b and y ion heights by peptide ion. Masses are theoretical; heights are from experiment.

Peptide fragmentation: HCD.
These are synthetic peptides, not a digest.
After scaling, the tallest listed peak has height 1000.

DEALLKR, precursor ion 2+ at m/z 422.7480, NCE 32
175.12,"310" [y1] 245.08,"720" [b2]
265.19,"90" [y4++] 300.71,"260" [y5++]
303.21,"210" [y2] 316.11,"290" [b3]
365.23,"60" [y6++] 416.30,"620" [y3]
429.20,"30" [b4] 529.38,"610" [y4]
600.42,"1000" [y5] 729.46,"30" [y6]

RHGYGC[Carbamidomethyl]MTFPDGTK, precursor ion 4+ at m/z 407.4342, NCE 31
147.11,"190" [y1] 147.59,"40" [b2++]
248.16,"60" [y2] 257.63,"40" [b4++]
259.13,"300" [y5++] 286.14,"90" [b5++]
294.17,"110" [b2] 305.18,"420" [y3]
321.80,"110" [b8+++] 351.19,"90" [b3]
366.16,"720" [b6++] 420.21,"260" [y4]
431.68,"70" [b7++] 482.20,"60" [b8++]
514.25,"100" [b4] 517.26,"1000" [y5]
571.27,"250" [b5] 664.33,"130" [y6]
731.30,"360" [b6] 765.38,"30" [y7]
862.34,"80" [b7] 963.39,"20" [b8]

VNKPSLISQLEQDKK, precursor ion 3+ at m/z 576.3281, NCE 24
214.12,"143" [b2] 275.21,"143" [y2]
488.26,"71" [y8++] 639.38,"71" [b6]
647.34,"143" [y5] 693.39,"1000" [y12++]
726.89,"71" [b13++] 757.43,"357" [y13++]
760.42,"71" [y6] 814.45,"143" [y14++]
975.51,"71" [y8]